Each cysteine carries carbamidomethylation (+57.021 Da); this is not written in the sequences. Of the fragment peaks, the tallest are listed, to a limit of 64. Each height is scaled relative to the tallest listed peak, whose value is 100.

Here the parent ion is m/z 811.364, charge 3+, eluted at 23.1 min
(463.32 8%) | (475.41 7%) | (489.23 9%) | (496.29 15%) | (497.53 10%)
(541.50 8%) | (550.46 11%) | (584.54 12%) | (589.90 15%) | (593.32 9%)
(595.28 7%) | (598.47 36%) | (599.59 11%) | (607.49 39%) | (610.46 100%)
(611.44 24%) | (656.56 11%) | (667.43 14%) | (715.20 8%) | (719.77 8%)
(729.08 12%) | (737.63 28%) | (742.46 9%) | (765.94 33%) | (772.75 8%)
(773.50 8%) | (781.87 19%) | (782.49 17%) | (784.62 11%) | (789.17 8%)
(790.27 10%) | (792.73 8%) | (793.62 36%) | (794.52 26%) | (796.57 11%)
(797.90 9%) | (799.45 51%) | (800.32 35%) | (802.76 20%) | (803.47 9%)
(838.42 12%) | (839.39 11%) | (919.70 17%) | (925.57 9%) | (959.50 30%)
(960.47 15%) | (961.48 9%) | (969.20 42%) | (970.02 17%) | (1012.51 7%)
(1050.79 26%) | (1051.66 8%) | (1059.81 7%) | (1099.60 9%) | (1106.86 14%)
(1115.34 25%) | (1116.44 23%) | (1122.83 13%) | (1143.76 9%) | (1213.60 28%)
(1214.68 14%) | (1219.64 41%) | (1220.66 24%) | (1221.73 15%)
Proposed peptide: KGESHAEVSSSNPYCGFVYEGK (99%)
Modified residues: only the fixed ones | Formula: C105H154N28O37S | Monoisotopic mass: 2431.0750 Da | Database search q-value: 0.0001 | Order not shown by the fragments: K1-E3, S4-V8, P13-Y14, Y19-K22
Ion assignments:
m/z 463.32: b9^2
m/z 496.29: y4
m/z 541.50: b11-H2O^2
m/z 550.46: b11^2
m/z 593.32: b6-NH3
m/z 595.28: y5
m/z 598.47: b12-H2O^2
m/z 607.49: b12^2
m/z 610.46: b6 or y10^2
m/z 667.43: y11^2
m/z 737.63: b14^2
m/z 742.46: y6
m/z 797.90: y14^2
m/z 799.45: y7
m/z 838.42: b8
m/z 919.70: b17^2
m/z 925.57: b9
m/z 959.50: y8
m/z 960.47: y8 isotope
m/z 969.20: b18^2
m/z 1012.51: b10
m/z 1050.79: b19^2 or y19-H2O^2
m/z 1059.81: y19^2
m/z 1099.60: b11
m/z 1143.76: b21^2 or y21-H2O^2
m/z 1213.60: b12
m/z 1214.68: b12 isotope
m/z 1219.64: y10
m/z 1220.66: y10 isotope

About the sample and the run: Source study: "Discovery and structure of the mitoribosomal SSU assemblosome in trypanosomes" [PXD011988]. The biological material was derived from Trypanosoma brucei brucei TREU927. Sample conditions: strain: TREU927; material: affinity-purified mitoribosomal small subunit assembly intermediate. The enzyme used for digestion was trypsin. Acquired on LTQ Orbitrap Elite. MS2 resolution: low (0.5 m/z tolerance).